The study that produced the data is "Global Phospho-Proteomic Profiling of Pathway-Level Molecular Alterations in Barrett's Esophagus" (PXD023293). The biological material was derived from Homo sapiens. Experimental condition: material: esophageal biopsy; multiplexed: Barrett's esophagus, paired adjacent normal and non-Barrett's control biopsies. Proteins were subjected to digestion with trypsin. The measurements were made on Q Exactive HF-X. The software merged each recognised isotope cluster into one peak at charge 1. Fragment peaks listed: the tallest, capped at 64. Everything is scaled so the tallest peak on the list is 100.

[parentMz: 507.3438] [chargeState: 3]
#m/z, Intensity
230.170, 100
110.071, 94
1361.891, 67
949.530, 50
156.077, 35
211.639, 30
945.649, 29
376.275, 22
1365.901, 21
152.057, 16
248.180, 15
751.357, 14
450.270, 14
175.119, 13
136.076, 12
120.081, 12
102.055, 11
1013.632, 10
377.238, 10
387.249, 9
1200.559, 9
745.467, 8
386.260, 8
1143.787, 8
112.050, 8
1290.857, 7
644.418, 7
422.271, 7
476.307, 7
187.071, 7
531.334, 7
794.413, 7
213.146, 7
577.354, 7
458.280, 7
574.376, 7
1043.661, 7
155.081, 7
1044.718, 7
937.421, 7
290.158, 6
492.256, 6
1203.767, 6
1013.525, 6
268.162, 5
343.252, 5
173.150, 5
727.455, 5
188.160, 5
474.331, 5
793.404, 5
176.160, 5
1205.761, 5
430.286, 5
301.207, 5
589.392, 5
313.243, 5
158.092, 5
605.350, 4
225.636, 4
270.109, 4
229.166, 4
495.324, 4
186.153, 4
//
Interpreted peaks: 376.275 (y1), 574.376 (y3), 1044.718 (y5), 1143.787 (y6), 377.238 (b1), 476.307 (b2), 589.392 (b3), 120.081 (imm. F), 230.170 (whole tag)
Best hit: [TMT6plex]-FVLK[TMT6plex]TPK[TMT6plex] (90%)
Calculated mass: 1519.0106 Da
Precursor mass error: -0.7 ppm
Matched intensity: 21%
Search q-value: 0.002
Taxon: Homo sapiens
Precursor neutral mass: 1519.010 Da
Residues the ladder does not order: T5-P6